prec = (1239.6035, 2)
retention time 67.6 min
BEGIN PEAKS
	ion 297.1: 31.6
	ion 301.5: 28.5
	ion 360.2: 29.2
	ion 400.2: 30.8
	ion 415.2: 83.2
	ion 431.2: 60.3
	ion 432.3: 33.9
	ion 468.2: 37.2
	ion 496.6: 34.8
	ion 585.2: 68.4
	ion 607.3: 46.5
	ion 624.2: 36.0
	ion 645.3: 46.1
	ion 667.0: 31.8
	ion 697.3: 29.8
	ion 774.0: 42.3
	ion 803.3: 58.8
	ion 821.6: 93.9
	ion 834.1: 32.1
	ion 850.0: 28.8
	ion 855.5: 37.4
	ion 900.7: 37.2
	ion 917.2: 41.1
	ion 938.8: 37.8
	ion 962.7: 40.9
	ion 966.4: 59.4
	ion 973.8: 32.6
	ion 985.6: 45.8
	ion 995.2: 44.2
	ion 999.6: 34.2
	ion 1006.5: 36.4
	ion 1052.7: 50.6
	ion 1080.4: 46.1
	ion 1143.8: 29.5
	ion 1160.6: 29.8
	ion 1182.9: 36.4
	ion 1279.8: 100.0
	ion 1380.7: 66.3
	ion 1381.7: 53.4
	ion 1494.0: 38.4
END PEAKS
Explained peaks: 360.2 -> y3, 415.2 -> b3, 431.2 -> y4, 585.2 -> b5, 645.3 -> y6, 803.3 -> y8, 966.4 -> y9, 985.6 -> b9, 1279.8 -> y12, 1380.7 -> y13, 1381.7 -> y13 isotope, 1494.0 -> y14
Best match: LWDVASGQQITGQQYGTDVANAR
Estimated confidence: 0.99
Competing matches: n/a
Molecular formula: C106H164N32O37; Calculated monoisotopic mass: 2477.1935 Da; Precursor mass error: -0.4 ppm; Explained intensity: 40%; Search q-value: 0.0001; Organism: Methylorubrum extorquens; Observed mass: 2477.192 Da; Order taken from the database: L1-D3, V4-A5, S6-Q9, G12-Q14, G16-T17, D18-V19, N21-R23

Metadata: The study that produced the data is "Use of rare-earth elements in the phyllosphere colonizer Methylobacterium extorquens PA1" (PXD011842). The biological material was derived from Methylorubrum extorquens PA1. Digestion: trypsin. Fragmentation by HCD; spectra measured on Orbitrap Fusion. Fragments were measured at unit resolution, so match them within 0.5 m/z.